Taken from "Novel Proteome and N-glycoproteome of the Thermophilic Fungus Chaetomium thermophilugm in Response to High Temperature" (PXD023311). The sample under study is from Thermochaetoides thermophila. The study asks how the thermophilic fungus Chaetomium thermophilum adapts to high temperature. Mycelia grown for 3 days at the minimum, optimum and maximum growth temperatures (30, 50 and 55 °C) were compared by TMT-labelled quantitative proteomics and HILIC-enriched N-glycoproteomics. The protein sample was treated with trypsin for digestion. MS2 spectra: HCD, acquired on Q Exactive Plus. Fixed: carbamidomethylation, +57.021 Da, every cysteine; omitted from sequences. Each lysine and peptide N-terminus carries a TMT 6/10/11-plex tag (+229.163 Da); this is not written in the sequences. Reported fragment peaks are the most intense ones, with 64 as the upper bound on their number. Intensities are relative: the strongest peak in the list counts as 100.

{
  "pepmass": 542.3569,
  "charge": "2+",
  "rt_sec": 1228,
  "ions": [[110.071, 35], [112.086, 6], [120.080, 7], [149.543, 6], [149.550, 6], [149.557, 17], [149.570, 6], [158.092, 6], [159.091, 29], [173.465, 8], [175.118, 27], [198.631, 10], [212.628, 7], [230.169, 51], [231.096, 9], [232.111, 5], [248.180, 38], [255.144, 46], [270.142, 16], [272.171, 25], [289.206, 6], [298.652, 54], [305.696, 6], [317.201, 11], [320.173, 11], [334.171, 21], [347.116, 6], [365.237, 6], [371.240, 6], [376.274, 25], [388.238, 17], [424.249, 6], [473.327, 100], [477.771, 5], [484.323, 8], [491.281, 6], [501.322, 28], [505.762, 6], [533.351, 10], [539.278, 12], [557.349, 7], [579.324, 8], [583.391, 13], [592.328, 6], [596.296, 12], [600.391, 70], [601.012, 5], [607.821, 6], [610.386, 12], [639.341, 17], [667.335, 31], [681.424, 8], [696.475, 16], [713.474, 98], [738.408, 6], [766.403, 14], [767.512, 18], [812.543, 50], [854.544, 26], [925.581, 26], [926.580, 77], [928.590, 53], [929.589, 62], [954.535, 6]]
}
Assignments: y1+ +R = 175.118, y2+ +P = 272.171, y3+ +V = 371.240, y4+ +L = 484.323, y5+ +V = 583.391, y6+ +I = 696.475, y7+ +A = 767.512, b1+ +S = 317.201, b2+ +A = 388.238, b3+ +I = 501.322, b4+ +V = 600.391, b5+ +L = 713.474, b6+ +V = 812.543, y1-NH3+ = 158.092, y2-NH3+ = 255.144, a1+ = 289.206, a3+ = 473.327, prec-H2O++ = 533.351, imm R-NH3 = 112.086, cleaved tag = 230.169
Candidate peptides:
1. SAIVLVPR (confidence 0.99)
PTMs: only the fixed ones | Chemical formula: C47[13C]4H91N12[15N]O12 | Explained intensity: 45% | Cleavages seen: 7 of 7 | Protein match: Coenzyme A synthetase-like protein (CTHT_0063670, G0SEG5) | Species: Chaetomium thermophilum